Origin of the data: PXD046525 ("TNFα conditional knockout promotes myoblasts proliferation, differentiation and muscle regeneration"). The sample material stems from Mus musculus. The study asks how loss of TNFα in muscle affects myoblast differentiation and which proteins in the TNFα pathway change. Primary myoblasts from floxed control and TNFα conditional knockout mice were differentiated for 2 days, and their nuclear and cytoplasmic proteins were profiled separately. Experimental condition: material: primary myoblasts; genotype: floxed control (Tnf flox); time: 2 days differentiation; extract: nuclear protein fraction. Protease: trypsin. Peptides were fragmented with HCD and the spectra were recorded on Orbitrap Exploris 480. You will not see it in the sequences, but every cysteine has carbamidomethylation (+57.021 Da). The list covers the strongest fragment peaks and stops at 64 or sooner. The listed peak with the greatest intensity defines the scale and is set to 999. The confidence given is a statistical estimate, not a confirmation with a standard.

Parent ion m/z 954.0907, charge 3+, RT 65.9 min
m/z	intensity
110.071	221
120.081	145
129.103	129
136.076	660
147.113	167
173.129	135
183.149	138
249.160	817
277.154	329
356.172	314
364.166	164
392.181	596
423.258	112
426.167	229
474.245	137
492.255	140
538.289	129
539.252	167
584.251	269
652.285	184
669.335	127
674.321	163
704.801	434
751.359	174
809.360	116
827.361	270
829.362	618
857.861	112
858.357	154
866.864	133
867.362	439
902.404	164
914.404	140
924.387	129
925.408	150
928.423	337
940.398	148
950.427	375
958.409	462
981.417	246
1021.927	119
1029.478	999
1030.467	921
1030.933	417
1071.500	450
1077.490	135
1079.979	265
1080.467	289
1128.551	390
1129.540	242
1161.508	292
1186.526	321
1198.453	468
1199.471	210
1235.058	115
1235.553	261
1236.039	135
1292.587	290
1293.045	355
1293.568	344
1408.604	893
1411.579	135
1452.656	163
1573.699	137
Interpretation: LYDFYVCPGHTVPIGCGGPGEGYCGK
Probability correct: 99%
Close rivals: n/a
Modified residues: only the fixed ones | Molecular formula: C127H182N32O38S3 | Mass error: +1.7 ppm | Cleavages seen: 13 of 25 | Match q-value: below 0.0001 | Precursor neutral mass: 2859.250 Da
Ions assigned: y14 (1408.60), a2 (249.16), imm Y (136.08), b3 (392.18), y12 (1198.45), y8 (867.36), y14 2+ (704.80), y19 2+ (950.43), b2 (277.15), y22 2+ (1161.51), y5 (584.25), y21 2+ (1079.98), y23 2+ M+1 (1235.55), y10 (981.42), YDF internal (426.17), imm H (110.07), y1 (147.11), b4 (539.25), y3 (364.17), b12 (1452.66), imm F (120.08), PGHTV internal (492.26), y1-H2O (129.10), y9 (924.39), y20-NH3 2+ (1021.93), y23 2+ (1235.06)